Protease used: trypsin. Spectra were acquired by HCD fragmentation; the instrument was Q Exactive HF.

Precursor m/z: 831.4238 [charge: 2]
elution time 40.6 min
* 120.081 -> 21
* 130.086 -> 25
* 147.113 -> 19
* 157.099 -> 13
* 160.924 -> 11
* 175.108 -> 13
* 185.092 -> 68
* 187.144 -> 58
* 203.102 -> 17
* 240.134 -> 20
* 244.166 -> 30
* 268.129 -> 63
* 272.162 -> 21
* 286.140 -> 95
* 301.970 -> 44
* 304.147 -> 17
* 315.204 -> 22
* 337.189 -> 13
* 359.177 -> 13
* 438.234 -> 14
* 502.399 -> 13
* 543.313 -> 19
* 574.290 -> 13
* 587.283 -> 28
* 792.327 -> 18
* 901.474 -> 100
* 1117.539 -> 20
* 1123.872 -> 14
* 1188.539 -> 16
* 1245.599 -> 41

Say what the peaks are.
120.081 imm F | 130.086 y1-17 | 147.113 y1 | 175.108 a2 | 185.092 b2-18 | 203.102 b2 | 244.166 y2 | 272.162 int(TLG) | 286.140 b3-18 | 304.147 b3 | 315.204 y3 | 543.313 y5 | 587.283 int(PFNLD) | 901.474 y8 | 1117.539 y10 | 1245.599 y12

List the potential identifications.
- TTTLGATDPFNLDAPK (prob. 0.99)

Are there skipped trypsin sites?
Missed sites: 0.

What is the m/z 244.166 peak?
The peak at m/z 244.166 is assigned to y2, which represents the last 2 residues (PK), charge 1+.